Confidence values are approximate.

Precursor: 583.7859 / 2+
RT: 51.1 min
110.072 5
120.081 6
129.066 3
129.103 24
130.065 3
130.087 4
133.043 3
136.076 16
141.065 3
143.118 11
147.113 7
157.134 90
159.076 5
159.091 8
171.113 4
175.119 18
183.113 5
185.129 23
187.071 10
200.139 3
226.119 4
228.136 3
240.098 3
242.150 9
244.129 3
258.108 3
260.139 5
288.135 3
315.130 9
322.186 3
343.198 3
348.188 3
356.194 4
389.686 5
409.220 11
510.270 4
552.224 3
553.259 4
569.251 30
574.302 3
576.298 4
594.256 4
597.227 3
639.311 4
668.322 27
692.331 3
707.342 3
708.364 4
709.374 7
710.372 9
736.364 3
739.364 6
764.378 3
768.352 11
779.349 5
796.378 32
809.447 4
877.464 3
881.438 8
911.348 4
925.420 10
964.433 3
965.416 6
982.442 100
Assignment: AIGEQVC(+57.02)SFR
How sure: firm
Modified residues: carbamidomethylation on C7
Molecular formula: C49H79N15O16S
Theoretical neutral mass: 1165.5550 Da
Cleavages seen: 8 of 9
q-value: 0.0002
From protein: Uncharacterized protein (GEV33_003193, A0A8J6HSU5)
Protein's organism: Tenebrio molitor
Neutral mass: 1165.557 Da
Annotated peaks:
y1 175.119
y2 322.186
y3 409.220
y4 569.251
y5 668.322
y6 796.378
y7 925.420
y8 982.442
b2 185.129
b3 242.150
y4-NH3 552.224
y6-NH3 779.349
y6-H2O++ 389.686
y8-H2O 964.433
y8-NH3 965.416
a2 157.134
int IG-CO 143.118
int GE-CO 159.076
int IG 171.113
int GE 187.071
int QV-CO 200.139
int QV 228.136
int EQ-H2O 240.098
int EQ 258.108
int GEQ 315.130
imm F 120.081
imm C(cam) 133.043

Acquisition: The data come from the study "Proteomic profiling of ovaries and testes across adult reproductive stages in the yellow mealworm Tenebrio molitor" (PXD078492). Sample from Tenebrio molitor. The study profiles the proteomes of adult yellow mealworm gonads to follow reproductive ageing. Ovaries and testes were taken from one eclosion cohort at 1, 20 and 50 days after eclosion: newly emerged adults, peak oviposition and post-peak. Peptides were generated by digestion with trypsin. Which instrument and fragmentation? Q Exactive HF and HCD.